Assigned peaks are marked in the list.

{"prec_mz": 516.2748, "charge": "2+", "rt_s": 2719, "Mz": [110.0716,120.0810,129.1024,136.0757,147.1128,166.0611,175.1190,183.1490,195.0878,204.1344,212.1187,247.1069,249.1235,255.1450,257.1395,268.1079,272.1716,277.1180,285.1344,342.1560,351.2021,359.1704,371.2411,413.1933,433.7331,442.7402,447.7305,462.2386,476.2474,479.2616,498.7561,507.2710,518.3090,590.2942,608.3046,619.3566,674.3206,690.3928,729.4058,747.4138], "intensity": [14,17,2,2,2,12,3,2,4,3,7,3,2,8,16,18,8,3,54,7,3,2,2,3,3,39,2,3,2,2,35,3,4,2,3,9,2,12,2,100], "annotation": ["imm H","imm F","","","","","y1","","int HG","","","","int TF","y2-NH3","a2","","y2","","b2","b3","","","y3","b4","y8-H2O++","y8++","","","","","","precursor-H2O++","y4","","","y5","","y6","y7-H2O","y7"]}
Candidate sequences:
* FHGATFVPR [99%]
Elemental formula: C49H70N14O11 | Calculated monoisotopic mass: 1030.5348 Da | Explained intensity: 74% | Bond coverage: 8 of 8 | From protein: Large ribosomal subunit protein mL38 (MRPL38, Q96DV4) | Location: 162-170 | Species: Homo sapiens | Order taken from the database: none

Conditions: The sample derives from Homo sapiens. Ion dissociation was performed by HCD.